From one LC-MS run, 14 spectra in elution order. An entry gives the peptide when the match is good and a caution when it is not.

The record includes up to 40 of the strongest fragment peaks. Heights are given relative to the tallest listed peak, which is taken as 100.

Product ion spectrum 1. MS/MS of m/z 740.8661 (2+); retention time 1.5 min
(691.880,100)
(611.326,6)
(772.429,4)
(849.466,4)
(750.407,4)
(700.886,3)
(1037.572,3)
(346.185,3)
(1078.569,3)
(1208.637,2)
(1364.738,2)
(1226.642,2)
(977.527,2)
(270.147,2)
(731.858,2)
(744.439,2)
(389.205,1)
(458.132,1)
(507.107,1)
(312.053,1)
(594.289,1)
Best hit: SSLTQVRPVS(ph)GGGR, 90%
Modifications: phosphorylation on S10
Elemental formula: C57H102N21O23P
Monoisotopic mass: 1479.7195 Da
Residues the ladder does not order: S1-T4, Q5-R7, P8-S10, G11-R14
Fragment ions:
(691.880,100) <parent-98^2>
(611.326,6) <y7-98>
(772.429,4) <b7>
(849.466,4) <?>
(750.407,4) <?>
(700.886,3) <?>
(1037.572,3) <b10-98>
(346.185,3) <y4>
(1078.569,3) <?>
(1208.637,2) <b13-98>
(1364.738,2) <?>
(1226.642,2) <?>
(977.527,2) <?>
(270.147,2) <b3-18>
(731.858,2) <parent-18^2>
(744.439,2) <a7>
(389.205,1) <b4>
(458.132,1) <?>
(507.107,1) <?>
(312.053,1) <?>
(594.289,1) <?>

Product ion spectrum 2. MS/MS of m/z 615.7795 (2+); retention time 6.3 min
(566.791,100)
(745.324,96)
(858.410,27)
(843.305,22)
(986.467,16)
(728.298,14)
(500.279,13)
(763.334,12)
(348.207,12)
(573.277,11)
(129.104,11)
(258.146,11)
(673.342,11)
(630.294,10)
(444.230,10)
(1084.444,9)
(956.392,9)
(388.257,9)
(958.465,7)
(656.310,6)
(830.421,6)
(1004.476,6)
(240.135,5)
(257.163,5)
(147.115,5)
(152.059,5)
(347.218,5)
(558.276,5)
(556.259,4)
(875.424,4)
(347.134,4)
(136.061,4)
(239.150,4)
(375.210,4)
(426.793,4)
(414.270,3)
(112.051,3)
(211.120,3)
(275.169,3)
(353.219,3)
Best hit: RAFS(ph)EGDIQK, 99%
Modifications: phosphorylation on S4
Elemental formula: C49H80N15O20P
Monoisotopic mass: 1229.5442 Da
Residues the ladder does not order: R1-F3, S4-D7
Fragment ions:
(566.791,100) <parent-98^2>
(745.324,96) <b7-98>
(858.410,27) <b8-98>
(843.305,22) <b7>
(986.467,16) <b9-98>
(728.298,14) <?>
(500.279,13) <?>
(763.334,12) <?>
(348.207,12) <?>
(573.277,11) <b5-98>
(129.104,11) <y1-18>
(258.146,11) <y2-17>
(673.342,11) <?>
(630.294,10) <b6-98>
(444.230,10) <b4-98>
(1084.444,9) <b9>
(956.392,9) <b8>
(388.257,9) <y3>
(958.465,7) <?>
(656.310,6) <?>
(830.421,6) <?>
(1004.476,6) <?>
(240.135,5) <?>
(257.163,5) <y2-18>
(147.115,5) <y1>
(152.059,5) <?>
(347.218,5) <a3>
(558.276,5) <?>
(556.259,4) <?>
(875.424,4) <?>
(347.134,4) <?>
(136.061,4) <?>
(239.150,4) <?>
(375.210,4) <b3>
(426.793,4) <?>
(414.270,3) <?>
(112.051,3) <?>
(211.120,3) <b2-17>
(275.169,3) <y2>
(353.219,3) <?>

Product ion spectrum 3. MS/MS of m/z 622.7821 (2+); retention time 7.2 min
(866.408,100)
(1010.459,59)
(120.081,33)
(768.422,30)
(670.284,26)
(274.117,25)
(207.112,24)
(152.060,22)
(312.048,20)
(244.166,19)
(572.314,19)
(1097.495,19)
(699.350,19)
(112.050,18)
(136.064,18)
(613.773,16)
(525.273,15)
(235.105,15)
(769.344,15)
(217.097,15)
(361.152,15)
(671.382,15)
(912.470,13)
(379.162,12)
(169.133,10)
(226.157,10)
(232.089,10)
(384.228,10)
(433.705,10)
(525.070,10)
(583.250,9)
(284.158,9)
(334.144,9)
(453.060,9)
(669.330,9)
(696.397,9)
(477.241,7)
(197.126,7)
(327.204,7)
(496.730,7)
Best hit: FSGSPVSTGT(ph)PK, 98%
Modifications: phosphorylation on T10
Elemental formula: C51H82N13O21P
Monoisotopic mass: 1243.5486 Da
Residues the ladder does not order: G3-S4, T8-T10, P11-K12
Fragment ions:
(866.408,100) <y8>
(1010.459,59) <y10>
(120.081,33) <F immonium>
(768.422,30) <y8-98>
(670.284,26) <y6>
(274.117,25) <b3-18>
(207.112,24) <a2>
(152.060,22) <?>
(312.048,20) <?>
(244.166,19) <y2>
(572.314,19) <?>
(1097.495,19) <y11>
(699.350,19) <?>
(112.050,18) <?>
(136.064,18) <?>
(613.773,16) <parent-18^2>
(525.273,15) <?>
(235.105,15) <b2>
(769.344,15) <y7>
(217.097,15) <b2-18>
(361.152,15) <b4-18>
(671.382,15) <y7-98>
(912.470,13) <y10-98>
(379.162,12) <b4>
(169.133,10) <?>
(226.157,10) <y2-18>
(232.089,10) <?>
(384.228,10) <y4-98>
(433.705,10) <y8^2>
(525.070,10) <?>
(583.250,9) <y5>
(284.158,9) <?>
(334.144,9) <?>
(453.060,9) <?>
(669.330,9) <?>
(696.397,9) <?>
(477.241,7) <?>
(197.126,7) <?>
(327.204,7) <y3-98>
(496.730,7) <y10-18^2>

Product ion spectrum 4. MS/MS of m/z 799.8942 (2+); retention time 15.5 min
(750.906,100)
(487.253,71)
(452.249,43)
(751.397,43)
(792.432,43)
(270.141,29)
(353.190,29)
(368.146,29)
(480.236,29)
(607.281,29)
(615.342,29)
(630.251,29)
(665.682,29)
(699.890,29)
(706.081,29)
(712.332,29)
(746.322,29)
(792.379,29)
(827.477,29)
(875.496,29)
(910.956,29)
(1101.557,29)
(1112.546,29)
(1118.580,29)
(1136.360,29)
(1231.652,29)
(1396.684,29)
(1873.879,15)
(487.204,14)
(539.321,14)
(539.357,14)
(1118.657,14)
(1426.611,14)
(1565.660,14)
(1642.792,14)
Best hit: S(ph)LSINEFLKPADGK, 65% or SLS(ph)INEFLKPADGK, 25%
The doubt is over which residue is modified.
Fragment ions, taking the likeliest candidate:
(750.906,100) <parent-98^2>
(487.253,71) <y5>
(452.249,43) <?>
(751.397,43) <?>
(792.432,43) <?>
(270.141,29) <b3-98>
(353.190,29) <?>
(368.146,29) <?>
(480.236,29) <?>
(607.281,29) <?>
(615.342,29) <y6>
(630.251,29) <?>
(665.682,29) <?>
(699.890,29) <?>
(706.081,29) <?>
(712.332,29) <?>
(746.322,29) <?>
(792.379,29) <?>
(827.477,29) <?>
(875.496,29) <y8>
(910.956,29) <?>
(1101.557,29) <y10-17>
(1112.546,29) <b9>
(1118.580,29) <y10>
(1136.360,29) <?>
(1231.652,29) <y11>
(1396.684,29) <?>
(1873.879,15) <?>
(487.204,14) <?>
(539.321,14) <?>
(539.357,14) <?>
(1118.657,14) <?>
(1426.611,14) <?>
(1565.660,14) <?>
(1642.792,14) <?>

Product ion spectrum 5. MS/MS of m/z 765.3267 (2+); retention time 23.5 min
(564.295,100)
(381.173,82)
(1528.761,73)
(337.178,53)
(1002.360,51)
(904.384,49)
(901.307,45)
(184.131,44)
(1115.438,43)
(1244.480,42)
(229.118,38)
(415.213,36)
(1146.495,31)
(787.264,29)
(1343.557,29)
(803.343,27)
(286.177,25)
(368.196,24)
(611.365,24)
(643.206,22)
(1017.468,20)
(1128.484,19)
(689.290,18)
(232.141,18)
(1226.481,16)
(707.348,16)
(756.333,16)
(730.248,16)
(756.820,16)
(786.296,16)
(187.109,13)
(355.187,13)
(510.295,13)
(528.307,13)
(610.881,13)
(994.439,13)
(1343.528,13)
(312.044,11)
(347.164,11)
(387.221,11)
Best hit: SVVELTNGSS(ph)EDGR, 80% or SVVELTNGS(ph)SEDGR, 15%
The doubt is over which residue is modified.
Fragment ions, taking the likeliest candidate:
(564.295,100) <?>
(381.173,82) <?>
(1528.761,73) <?>
(337.178,53) <?>
(1002.360,51) <y9>
(904.384,49) <y9-98>
(901.307,45) <y8>
(184.131,44) <?>
(1115.438,43) <y10>
(1244.480,42) <y11>
(229.118,38) <internal-VE>
(415.213,36) <b4>
(1146.495,31) <y11-98>
(787.264,29) <y7>
(1343.557,29) <y12>
(803.343,27) <y8-98>
(286.177,25) <b3>
(368.196,24) <?>
(611.365,24) <?>
(643.206,22) <y5>
(1017.468,20) <y10-98>
(1128.484,19) <?>
(689.290,18) <y7-98>
(232.141,18) <y2>
(1226.481,16) <y11-18>
(707.348,16) <?>
(756.333,16) <parent-18^2>
(730.248,16) <y6>
(756.820,16) <parent-17^2>
(786.296,16) <?>
(187.109,13) <b2>
(355.187,13) <?>
(510.295,13) <b5-18>
(528.307,13) <b5>
(610.881,13) <?>
(994.439,13) <?>
(1343.528,13) <?>
(312.044,11) <?>
(347.164,11) <y3>
(387.221,11) <?>

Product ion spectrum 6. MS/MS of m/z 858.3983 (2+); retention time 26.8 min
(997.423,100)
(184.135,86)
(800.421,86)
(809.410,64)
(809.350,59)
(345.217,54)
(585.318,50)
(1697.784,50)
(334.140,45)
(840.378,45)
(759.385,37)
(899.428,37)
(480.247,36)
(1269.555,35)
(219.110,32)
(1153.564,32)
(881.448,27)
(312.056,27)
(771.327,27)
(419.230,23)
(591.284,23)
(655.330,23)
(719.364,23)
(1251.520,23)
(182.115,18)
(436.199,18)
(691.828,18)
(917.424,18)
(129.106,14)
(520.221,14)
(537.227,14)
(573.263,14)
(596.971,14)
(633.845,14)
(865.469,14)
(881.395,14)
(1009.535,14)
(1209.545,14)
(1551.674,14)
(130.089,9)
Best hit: AFDLGSKPEGTST(ph)PTK, 55% or AFDLGSKPEGTS(ph)TPTK, 25% or AFDLGSKPEGT(ph)STPTK, 10%
The doubt is over which residue is modified.
Fragment ions, taking the likeliest candidate:
(997.423,100) <y9>
(184.135,86) <?>
(800.421,86) <?>
(809.410,64) <parent-98^2>
(809.350,59) <?>
(345.217,54) <y3>
(585.318,50) <?>
(1697.784,50) <?>
(334.140,45) <b3>
(840.378,45) <?>
(759.385,37) <?>
(899.428,37) <?>
(480.247,36) <?>
(1269.555,35) <y12>
(219.110,32) <b2>
(1153.564,32) <?>
(881.448,27) <?>
(312.056,27) <?>
(771.327,27) <y7>
(419.230,23) <?>
(591.284,23) <b6>
(655.330,23) <?>
(719.364,23) <b7>
(1251.520,23) <?>
(182.115,18) <?>
(436.199,18) <?>
(691.828,18) <y13^2>
(917.424,18) <?>
(129.106,14) <?>
(520.221,14) <?>
(537.227,14) <?>
(573.263,14) <b6-18>
(596.971,14) <?>
(633.845,14) <?>
(865.469,14) <?>
(881.395,14) <?>
(1009.535,14) <?>
(1209.545,14) <?>
(1551.674,14) <b15-18>
(130.089,9) <y1-17>

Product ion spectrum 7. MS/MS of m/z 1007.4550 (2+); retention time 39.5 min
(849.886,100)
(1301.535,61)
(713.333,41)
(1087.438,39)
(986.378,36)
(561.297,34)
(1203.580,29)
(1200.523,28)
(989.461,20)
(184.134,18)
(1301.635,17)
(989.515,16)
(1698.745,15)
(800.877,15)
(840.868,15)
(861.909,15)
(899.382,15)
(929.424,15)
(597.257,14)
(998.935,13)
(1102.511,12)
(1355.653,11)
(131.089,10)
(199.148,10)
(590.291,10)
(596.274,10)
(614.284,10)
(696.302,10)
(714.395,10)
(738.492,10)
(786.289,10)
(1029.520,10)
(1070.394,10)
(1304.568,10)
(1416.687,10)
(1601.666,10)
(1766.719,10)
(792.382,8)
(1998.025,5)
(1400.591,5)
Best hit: TDVPSNVTLTSNGS(ph)PSETK, 90%
Modifications: phosphorylation on S14
Elemental formula: C79H133N22O37P
Monoisotopic mass: 2012.8940 Da
Residues the ladder does not order: T1-V3, P4-N6, S11-S14, P15-E17, T18-K19
Fragment ions:
(849.886,100) <y16^2>
(1301.535,61) <?>
(713.333,41) <b7>
(1087.438,39) <y10>
(986.378,36) <y9>
(561.297,34) <y5>
(1203.580,29) <y12-98>
(1200.523,28) <y11>
(989.461,20) <y10-98>
(184.134,18) <?>
(1301.635,17) <?>
(989.515,16) <?>
(1698.745,15) <y16>
(800.877,15) <?>
(840.868,15) <y16-18^2>
(861.909,15) <?>
(899.382,15) <?>
(929.424,15) <?>
(597.257,14) <b6-17>
(998.935,13) <parent-17^2>
(1102.511,12) <?>
(1355.653,11) <b14-98>
(131.089,10) <?>
(199.148,10) <?>
(590.291,10) <?>
(596.274,10) <b6-18>
(614.284,10) <b6>
(696.302,10) <?>
(714.395,10) <?>
(738.492,10) <?>
(786.289,10) <?>
(1029.520,10) <?>
(1070.394,10) <y10-17>
(1304.568,10) <?>
(1416.687,10) <y14-98>
(1601.666,10) <?>
(1766.719,10) <b17>
(792.382,8) <?>
(1998.025,5) <?>
(1400.591,5) <?>

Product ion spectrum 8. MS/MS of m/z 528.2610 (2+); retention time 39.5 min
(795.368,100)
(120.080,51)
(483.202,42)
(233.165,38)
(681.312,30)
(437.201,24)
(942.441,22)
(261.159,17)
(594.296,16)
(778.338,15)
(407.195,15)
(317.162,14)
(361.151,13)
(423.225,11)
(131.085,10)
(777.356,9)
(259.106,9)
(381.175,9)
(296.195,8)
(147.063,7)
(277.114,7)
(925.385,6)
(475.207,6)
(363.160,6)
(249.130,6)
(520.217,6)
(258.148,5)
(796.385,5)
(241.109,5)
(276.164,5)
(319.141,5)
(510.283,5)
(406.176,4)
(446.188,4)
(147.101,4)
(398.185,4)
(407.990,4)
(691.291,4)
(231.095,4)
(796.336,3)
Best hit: LFNSGNFEK, 99%
Modifications: none
Elemental formula: C48H70N12O15
Monoisotopic mass: 1054.5084 Da
Residues the ladder does not order: G5-N6, F7-K9
Fragment ions:
(795.368,100) <y7>
(120.080,51) <F immonium>
(483.202,42) <?>
(233.165,38) <a2>
(681.312,30) <y6>
(437.201,24) <?>
(942.441,22) <y8>
(261.159,17) <b2>
(594.296,16) <y5>
(778.338,15) <y7-17>
(407.195,15) <?>
(317.162,14) <?>
(361.151,13) <?>
(423.225,11) <y3>
(131.085,10) <?>
(777.356,9) <y7-18>
(259.106,9) <internal-NSG>
(381.175,9) <?>
(296.195,8) <?>
(147.063,7) <?>
(277.114,7) <?>
(925.385,6) <?>
(475.207,6) <?>
(363.160,6) <?>
(249.130,6) <?>
(520.217,6) <?>
(258.148,5) <y2-18>
(796.385,5) <?>
(241.109,5) <?>
(276.164,5) <?>
(319.141,5) <internal-GNF>
(510.283,5) <?>
(406.176,4) <internal-FNSG>
(446.188,4) <?>
(147.101,4) <?>
(398.185,4) <y7^2>
(407.990,4) <?>
(691.291,4) <?>
(231.095,4) <?>
(796.336,3) <?>

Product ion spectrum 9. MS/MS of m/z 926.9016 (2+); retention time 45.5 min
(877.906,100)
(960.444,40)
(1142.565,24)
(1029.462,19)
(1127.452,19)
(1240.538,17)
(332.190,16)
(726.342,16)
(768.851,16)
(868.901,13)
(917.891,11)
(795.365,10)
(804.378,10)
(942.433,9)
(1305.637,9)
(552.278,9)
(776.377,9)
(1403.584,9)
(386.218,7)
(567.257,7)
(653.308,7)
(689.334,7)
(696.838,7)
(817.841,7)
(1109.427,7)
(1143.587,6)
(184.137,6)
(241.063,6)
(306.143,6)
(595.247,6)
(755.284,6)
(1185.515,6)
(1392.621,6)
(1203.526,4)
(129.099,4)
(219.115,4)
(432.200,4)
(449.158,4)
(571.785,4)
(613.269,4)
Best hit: FASGSYLS(ph)PSSHGYGQK, 99%
Modifications: phosphorylation on S8
Elemental formula: C79H114N21O29P
Monoisotopic mass: 1851.7829 Da
Residues the ladder does not order: F1-A2, G4-S5, G13-Y14, G15-K17
Fragment ions:
(877.906,100) <parent-98^2>
(960.444,40) <y9>
(1142.565,24) <y11-98>
(1029.462,19) <y10-98>
(1127.452,19) <y10>
(1240.538,17) <y11>
(332.190,16) <y3>
(726.342,16) <b7>
(768.851,16) <y15-98^2>
(868.901,13) <?>
(917.891,11) <parent-18^2>
(795.365,10) <b8-98>
(804.378,10) <y16-98^2>
(942.433,9) <y9-18>
(1305.637,9) <y12-98>
(552.278,9) <y5>
(776.377,9) <y7>
(1403.584,9) <y12>
(386.218,7) <?>
(567.257,7) <?>
(653.308,7) <y12-98^2>
(689.334,7) <y6>
(696.838,7) <y13-98^2>
(817.841,7) <y15^2>
(1109.427,7) <y10-18>
(1143.587,6) <?>
(184.137,6) <?>
(241.063,6) <?>
(306.143,6) <b3>
(595.247,6) <b6-18>
(755.284,6) <?>
(1185.515,6) <?>
(1392.621,6) <?>
(1203.526,4) <b12-98>
(129.099,4) <?>
(219.115,4) <b2>
(432.200,4) <y8^2>
(449.158,4) <?>
(571.785,4) <y11-98^2>
(613.269,4) <b6>

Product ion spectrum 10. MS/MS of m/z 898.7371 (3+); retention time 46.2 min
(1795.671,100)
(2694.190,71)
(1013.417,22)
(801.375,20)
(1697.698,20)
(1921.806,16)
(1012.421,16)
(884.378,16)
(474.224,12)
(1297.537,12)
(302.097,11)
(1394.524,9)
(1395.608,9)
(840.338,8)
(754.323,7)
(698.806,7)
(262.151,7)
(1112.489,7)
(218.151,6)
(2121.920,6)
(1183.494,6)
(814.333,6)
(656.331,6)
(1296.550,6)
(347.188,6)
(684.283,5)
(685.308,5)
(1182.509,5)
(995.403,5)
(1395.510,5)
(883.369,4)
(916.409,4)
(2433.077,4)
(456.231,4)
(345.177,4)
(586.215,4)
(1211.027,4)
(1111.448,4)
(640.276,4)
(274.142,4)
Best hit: SSVAEVTVPSSPY(ph)KHEDPTEPDSR, 50% or SSVAEVTVPSS(ph)PYKHEDPTEPDSR, 30% or SSVAEVTVPS(ph)SPYKHEDPTEPDSR, 10%
The doubt is over which residue is modified.
Fragment ions, taking the likeliest candidate:
(1795.671,100) <?>
(2694.190,71) <parent>
(1013.417,22) <?>
(801.375,20) <y7>
(1697.698,20) <?>
(1921.806,16) <y16>
(1012.421,16) <?>
(884.378,16) <?>
(474.224,12) <b5>
(1297.537,12) <?>
(302.097,11) <?>
(1394.524,9) <?>
(1395.608,9) <?>
(840.338,8) <?>
(754.323,7) <?>
(698.806,7) <?>
(262.151,7) <y2>
(1112.489,7) <?>
(218.151,6) <?>
(2121.920,6) <y18>
(1183.494,6) <?>
(814.333,6) <?>
(656.331,6) <b7-18>
(1296.550,6) <?>
(347.188,6) <?>
(684.283,5) <?>
(685.308,5) <?>
(1182.509,5) <y10>
(995.403,5) <?>
(1395.510,5) <?>
(883.369,4) <?>
(916.409,4) <y8>
(2433.077,4) <b22>
(456.231,4) <?>
(345.177,4) <b4>
(586.215,4) <?>
(1211.027,4) <y21^2>
(1111.448,4) <?>
(640.276,4) <?>
(274.142,4) <b3>

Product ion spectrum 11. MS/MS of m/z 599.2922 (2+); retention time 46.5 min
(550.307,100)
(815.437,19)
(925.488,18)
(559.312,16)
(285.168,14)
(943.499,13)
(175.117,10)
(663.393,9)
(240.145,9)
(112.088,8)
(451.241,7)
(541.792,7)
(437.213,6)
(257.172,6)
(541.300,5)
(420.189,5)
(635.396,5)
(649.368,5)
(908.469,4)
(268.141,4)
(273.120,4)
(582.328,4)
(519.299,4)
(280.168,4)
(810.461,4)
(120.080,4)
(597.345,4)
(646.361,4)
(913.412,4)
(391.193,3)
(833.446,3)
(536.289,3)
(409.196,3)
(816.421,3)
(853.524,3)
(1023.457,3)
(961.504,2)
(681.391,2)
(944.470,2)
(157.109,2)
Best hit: RQPS(ph)LVFDR, 99%
Modifications: phosphorylation on S4
Elemental formula: C49H81N16O17P
Monoisotopic mass: 1196.5703 Da
Residues the ladder does not order: R1-Q2, P3-S4, F7-D8
Fragment ions:
(550.307,100) <parent-98^2>
(815.437,19) <y7-98>
(925.488,18) <b8-98>
(559.312,16) <?>
(285.168,14) <b2>
(943.499,13) <y8-98>
(175.117,10) <y1>
(663.393,9) <b6-98>
(240.145,9) <?>
(112.088,8) <?>
(451.241,7) <b4-98>
(541.792,7) <?>
(437.213,6) <y3>
(257.172,6) <a2>
(541.300,5) <?>
(420.189,5) <y3-17>
(635.396,5) <?>
(649.368,5) <y5>
(908.469,4) <?>
(268.141,4) <b2-17>
(273.120,4) <y2-17>
(582.328,4) <?>
(519.299,4) <?>
(280.168,4) <?>
(810.461,4) <b7-98>
(120.080,4) <F immonium>
(597.345,4) <?>
(646.361,4) <?>
(913.412,4) <y7>
(391.193,3) <?>
(833.446,3) <?>
(536.289,3) <y4>
(409.196,3) <?>
(816.421,3) <?>
(853.524,3) <?>
(1023.457,3) <b8>
(961.504,2) <?>
(681.391,2) <?>
(944.470,2) <?>
(157.109,2) <y1-18>

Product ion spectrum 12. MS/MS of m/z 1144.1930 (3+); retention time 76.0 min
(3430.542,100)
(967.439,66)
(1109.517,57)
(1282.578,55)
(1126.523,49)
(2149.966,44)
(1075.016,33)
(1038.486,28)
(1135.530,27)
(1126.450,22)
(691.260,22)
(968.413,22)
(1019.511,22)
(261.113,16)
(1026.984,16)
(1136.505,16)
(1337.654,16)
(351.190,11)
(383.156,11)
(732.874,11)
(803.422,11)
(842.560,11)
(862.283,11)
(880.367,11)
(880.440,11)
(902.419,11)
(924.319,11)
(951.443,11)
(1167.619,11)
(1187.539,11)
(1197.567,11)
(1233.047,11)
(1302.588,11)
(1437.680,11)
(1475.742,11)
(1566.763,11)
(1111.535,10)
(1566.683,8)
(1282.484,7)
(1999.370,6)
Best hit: S(ph)SPEPLPIAYFPPC(cam)EVETQVAASSDVNNGFK, 45% or SS(ph)PEPLPIAYFPPC(cam)EVETQVAASSDVNNGFK, 40% or SSPEPLPIAY(ph)FPPC(cam)EVETQVAASSDVNNGFK, 10%
The doubt is over which residue is modified.
Fragment ions, taking the likeliest candidate:
(3430.542,100) <parent>
(967.439,66) <y9>
(1109.517,57) <y11>
(1282.578,55) <b11>
(1126.523,49) <?>
(2149.966,44) <?>
(1075.016,33) <y20^2>
(1038.486,28) <y10>
(1135.530,27) <?>
(1126.450,22) <?>
(691.260,22) <b6>
(968.413,22) <?>
(1019.511,22) <?>
(261.113,16) <?>
(1026.984,16) <?>
(1136.505,16) <?>
(1337.654,16) <?>
(351.190,11) <?>
(383.156,11) <b4-98>
(732.874,11) <?>
(803.422,11) <b8-98>
(842.560,11) <?>
(862.283,11) <?>
(880.367,11) <?>
(880.440,11) <?>
(902.419,11) <?>
(924.319,11) <?>
(951.443,11) <?>
(1167.619,11) <?>
(1187.539,11) <?>
(1197.567,11) <?>
(1233.047,11) <?>
(1302.588,11) <?>
(1437.680,11) <y14>
(1475.742,11) <y27^2>
(1566.763,11) <y15>
(1111.535,10) <parent-98^3>
(1566.683,8) <?>
(1282.484,7) <?>
(1999.370,6) <?>

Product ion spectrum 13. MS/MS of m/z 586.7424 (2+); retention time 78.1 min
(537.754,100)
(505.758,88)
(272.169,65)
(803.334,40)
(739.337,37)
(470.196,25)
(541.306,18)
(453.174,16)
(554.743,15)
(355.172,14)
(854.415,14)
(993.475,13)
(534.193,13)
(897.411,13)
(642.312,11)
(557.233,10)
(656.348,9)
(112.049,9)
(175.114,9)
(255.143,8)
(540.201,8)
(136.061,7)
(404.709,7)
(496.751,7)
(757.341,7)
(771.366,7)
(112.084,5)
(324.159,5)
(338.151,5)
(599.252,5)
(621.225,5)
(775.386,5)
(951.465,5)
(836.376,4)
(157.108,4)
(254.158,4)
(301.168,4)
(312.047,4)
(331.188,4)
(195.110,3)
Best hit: RM(ox)DDSLS(ph)PR, 98%
Modifications: oxidation on M2 and phosphorylation on S7
Elemental formula: C42H74N15O20PS
Monoisotopic mass: 1171.4693 Da
Residues the ladder does not order: R1-D4, L6-S7, P8-R9
Fragment ions:
(537.754,100) <parent-98^2>
(505.758,88) <?>
(272.169,65) <y2>
(803.334,40) <b7-98>
(739.337,37) <?>
(470.196,25) <b4-64>
(541.306,18) <y5-98>
(453.174,16) <?>
(554.743,15) <parent-64^2>
(355.172,14) <b3-64>
(854.415,14) <?>
(993.475,13) <?>
(534.193,13) <b4>
(897.411,13) <?>
(642.312,11) <?>
(557.233,10) <b5-64>
(656.348,9) <y6-98>
(112.049,9) <?>
(175.114,9) <?>
(255.143,8) <y2-17>
(540.201,8) <?>
(136.061,7) <?>
(404.709,7) <?>
(496.751,7) <?>
(757.341,7) <?>
(771.366,7) <y7-98>
(112.084,5) <?>
(324.159,5) <?>
(338.151,5) <?>
(599.252,5) <?>
(621.225,5) <b5>
(775.386,5) <?>
(951.465,5) <?>
(836.376,4) <?>
(157.108,4) <y1-18>
(254.158,4) <?>
(301.168,4) <?>
(312.047,4) <?>
(331.188,4) <?>
(195.110,3) <?>

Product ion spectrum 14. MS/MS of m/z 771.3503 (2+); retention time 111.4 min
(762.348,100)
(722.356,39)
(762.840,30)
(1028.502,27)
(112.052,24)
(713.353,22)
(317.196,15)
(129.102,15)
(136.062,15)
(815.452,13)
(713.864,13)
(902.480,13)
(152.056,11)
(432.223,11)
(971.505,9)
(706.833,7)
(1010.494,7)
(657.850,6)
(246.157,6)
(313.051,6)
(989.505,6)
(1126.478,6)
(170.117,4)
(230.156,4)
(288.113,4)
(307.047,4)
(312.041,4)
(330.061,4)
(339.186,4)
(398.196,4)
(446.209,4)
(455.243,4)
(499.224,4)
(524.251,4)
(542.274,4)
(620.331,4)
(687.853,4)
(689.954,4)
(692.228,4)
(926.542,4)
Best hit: EGTKGS(ph)SGNLVDAAR, 70% or EGT(ph)KGSSGNLVDAAR, 25% or EGTKGSS(ph)GNLVDAAR, 5%
The doubt is over which residue is modified.
Fragment ions, taking the likeliest candidate:
(762.348,100) <parent-18^2>
(722.356,39) <parent-98^2>
(762.840,30) <parent-17^2>
(1028.502,27) <y11-98>
(112.052,24) <?>
(713.353,22) <?>
(317.196,15) <y3>
(129.102,15) <?>
(136.062,15) <?>
(815.452,13) <y8>
(713.864,13) <?>
(902.480,13) <y9>
(152.056,11) <?>
(432.223,11) <y4>
(971.505,9) <y10-98>
(706.833,7) <y14^2>
(1010.494,7) <?>
(657.850,6) <y14-98^2>
(246.157,6) <y2>
(313.051,6) <?>
(989.505,6) <?>
(1126.478,6) <y11>
(170.117,4) <?>
(230.156,4) <?>
(288.113,4) <?>
(307.047,4) <?>
(312.041,4) <?>
(330.061,4) <?>
(339.186,4) <?>
(398.196,4) <?>
(446.209,4) <?>
(455.243,4) <?>
(499.224,4) <?>
(524.251,4) <?>
(542.274,4) <?>
(620.331,4) <?>
(687.853,4) <?>
(689.954,4) <?>
(692.228,4) <?>
(926.542,4) <?>

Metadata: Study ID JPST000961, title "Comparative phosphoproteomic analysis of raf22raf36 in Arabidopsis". Source organism: Arabidopsis thaliana. The study examines how the Raf-like kinases Raf36 and Raf22, which act downstream of SnRK2 kinases, shape abscisic acid (ABA) signalling in Arabidopsis. Phosphoproteomes of wild-type and raf22raf36-1 double mutant plants were compared to find proteins phosphorylated downstream of these kinases. The peptides come from proteins digested with trypsin. Acquisition was done on TripleTOF 5600.